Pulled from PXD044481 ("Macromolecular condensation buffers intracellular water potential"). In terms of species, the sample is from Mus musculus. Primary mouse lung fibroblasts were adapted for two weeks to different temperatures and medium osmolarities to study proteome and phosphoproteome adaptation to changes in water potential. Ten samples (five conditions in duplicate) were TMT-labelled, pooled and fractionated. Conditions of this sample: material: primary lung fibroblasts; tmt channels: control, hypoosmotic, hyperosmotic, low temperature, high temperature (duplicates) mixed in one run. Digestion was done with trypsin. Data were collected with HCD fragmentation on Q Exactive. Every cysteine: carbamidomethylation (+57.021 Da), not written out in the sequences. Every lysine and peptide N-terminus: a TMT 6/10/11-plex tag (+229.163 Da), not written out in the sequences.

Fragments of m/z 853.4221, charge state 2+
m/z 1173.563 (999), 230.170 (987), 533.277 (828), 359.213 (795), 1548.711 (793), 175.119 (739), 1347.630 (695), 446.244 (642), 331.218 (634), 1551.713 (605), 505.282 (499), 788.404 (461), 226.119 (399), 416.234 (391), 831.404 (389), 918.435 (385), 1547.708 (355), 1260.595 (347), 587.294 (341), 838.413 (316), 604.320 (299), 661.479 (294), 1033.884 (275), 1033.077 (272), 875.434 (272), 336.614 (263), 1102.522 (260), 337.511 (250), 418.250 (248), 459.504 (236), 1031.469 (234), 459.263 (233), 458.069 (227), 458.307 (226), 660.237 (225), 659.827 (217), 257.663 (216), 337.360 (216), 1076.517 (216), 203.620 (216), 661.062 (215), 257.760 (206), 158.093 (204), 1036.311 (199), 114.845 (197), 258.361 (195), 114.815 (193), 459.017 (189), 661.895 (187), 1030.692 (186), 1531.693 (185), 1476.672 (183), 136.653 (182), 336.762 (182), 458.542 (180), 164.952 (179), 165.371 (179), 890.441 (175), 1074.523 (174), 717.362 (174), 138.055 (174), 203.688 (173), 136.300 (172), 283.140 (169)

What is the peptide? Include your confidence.
ESSPSNSPSPQGFR
Certainty: 99%
Runners-up: none close

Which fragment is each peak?
* 158.093 = y1-NH3
* 175.119 = y1
* 226.119 = internal PQ
* 230.170 = cleaved tag
* 283.140 = internal PQG
* 331.218 = a1
* 359.213 = b1
* 418.250 = a2
* 446.244 = b2
* 505.282 = a3
* 533.277 = b3
* 604.320 = y5
* 717.362 = b5
* 788.404 = y7
* 831.404 = b6
* 875.434 = y8
* 890.441 = a7
* 918.435 = b7
* 1074.523 = a9
* 1076.517 = y10
* 1102.522 = b9
* 1173.563 = y11
* 1260.595 = y12
* 1347.630 = y13

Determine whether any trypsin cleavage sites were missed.
Count: 0.

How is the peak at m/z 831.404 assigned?
m/z 831.404 = b6; the first 6 residues (ESSPSN), charge 1+.

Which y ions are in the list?
y1, y5, y7, y8, y10, y11, y12 and y13.

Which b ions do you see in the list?
b1, b2, b3, b5, b6, b7 and b9.